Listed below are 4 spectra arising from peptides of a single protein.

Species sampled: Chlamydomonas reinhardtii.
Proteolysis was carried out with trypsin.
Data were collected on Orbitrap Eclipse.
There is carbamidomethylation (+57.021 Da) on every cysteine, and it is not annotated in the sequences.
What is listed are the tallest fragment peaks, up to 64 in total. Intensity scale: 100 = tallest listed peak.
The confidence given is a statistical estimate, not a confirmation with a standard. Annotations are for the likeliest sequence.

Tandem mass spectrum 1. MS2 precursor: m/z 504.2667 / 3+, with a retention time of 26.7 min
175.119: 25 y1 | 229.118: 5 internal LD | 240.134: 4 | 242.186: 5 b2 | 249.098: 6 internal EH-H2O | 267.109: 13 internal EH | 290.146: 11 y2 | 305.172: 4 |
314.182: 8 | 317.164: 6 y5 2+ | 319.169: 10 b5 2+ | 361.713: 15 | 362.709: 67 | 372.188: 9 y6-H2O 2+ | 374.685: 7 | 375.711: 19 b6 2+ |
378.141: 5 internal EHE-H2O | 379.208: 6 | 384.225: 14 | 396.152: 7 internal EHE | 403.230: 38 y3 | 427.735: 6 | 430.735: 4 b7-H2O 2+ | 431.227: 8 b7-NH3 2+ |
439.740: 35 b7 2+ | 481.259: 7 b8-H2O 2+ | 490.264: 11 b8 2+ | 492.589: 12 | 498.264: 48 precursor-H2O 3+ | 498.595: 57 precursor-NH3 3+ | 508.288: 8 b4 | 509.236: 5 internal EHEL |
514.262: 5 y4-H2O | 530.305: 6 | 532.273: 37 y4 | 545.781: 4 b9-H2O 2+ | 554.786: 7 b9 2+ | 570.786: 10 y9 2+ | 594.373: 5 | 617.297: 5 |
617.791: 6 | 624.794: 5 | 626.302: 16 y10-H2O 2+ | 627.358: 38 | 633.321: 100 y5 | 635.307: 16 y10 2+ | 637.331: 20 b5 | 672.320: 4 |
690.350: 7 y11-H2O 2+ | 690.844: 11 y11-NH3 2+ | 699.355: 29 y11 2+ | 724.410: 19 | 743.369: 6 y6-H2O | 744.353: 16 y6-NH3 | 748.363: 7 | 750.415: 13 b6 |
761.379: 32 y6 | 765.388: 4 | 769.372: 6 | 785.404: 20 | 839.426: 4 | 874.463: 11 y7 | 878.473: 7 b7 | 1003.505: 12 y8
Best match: LKEHELQTELDR - near certain

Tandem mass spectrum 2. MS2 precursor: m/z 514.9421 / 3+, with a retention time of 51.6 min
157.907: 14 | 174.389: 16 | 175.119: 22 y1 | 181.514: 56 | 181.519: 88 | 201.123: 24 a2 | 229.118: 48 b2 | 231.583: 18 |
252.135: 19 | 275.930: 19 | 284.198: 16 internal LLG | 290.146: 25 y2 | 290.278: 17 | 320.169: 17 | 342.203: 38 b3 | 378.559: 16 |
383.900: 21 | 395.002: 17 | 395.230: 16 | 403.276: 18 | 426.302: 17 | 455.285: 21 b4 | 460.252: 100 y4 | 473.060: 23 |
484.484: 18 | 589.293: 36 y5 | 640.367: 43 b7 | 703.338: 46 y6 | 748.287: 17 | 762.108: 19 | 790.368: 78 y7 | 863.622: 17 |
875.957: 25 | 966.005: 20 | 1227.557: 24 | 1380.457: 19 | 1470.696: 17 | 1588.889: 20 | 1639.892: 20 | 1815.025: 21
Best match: VELLGAGLSNEGIDR - near certain

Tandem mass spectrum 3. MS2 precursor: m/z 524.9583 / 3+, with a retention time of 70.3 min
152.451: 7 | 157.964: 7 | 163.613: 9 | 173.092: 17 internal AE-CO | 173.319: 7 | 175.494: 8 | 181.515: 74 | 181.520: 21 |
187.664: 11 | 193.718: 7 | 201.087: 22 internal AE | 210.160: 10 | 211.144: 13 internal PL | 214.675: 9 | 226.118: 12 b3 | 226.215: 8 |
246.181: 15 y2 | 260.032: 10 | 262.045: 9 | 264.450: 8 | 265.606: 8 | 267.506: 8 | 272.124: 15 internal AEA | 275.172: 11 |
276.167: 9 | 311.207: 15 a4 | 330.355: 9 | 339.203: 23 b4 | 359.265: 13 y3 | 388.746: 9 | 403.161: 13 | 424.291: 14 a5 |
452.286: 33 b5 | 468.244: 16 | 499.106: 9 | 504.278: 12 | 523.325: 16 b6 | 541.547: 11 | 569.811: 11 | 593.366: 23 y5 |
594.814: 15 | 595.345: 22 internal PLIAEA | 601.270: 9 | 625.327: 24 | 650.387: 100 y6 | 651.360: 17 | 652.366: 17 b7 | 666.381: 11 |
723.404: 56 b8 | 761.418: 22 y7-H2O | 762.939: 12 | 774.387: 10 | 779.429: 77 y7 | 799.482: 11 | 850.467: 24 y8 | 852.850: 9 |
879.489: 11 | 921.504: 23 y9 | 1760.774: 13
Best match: AGPLIAEAAEGFSLVK - near certain

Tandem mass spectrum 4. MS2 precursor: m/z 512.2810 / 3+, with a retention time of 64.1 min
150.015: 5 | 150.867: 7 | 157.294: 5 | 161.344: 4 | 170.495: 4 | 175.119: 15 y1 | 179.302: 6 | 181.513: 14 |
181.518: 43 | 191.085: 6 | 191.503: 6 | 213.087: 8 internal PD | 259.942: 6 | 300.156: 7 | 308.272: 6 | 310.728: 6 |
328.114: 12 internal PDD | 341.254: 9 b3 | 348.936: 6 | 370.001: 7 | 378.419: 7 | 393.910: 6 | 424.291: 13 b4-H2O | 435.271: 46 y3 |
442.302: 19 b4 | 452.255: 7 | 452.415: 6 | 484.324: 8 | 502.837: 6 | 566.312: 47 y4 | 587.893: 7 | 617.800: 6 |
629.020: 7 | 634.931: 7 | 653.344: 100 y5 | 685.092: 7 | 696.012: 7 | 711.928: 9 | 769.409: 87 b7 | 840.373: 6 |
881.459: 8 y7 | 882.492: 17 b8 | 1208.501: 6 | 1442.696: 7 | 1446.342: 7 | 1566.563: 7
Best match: KLVTPDDLSMFLR - near certain

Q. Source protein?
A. Flagellar associated protein (CHLRE_02g077600v5, A0A2K3E0D7).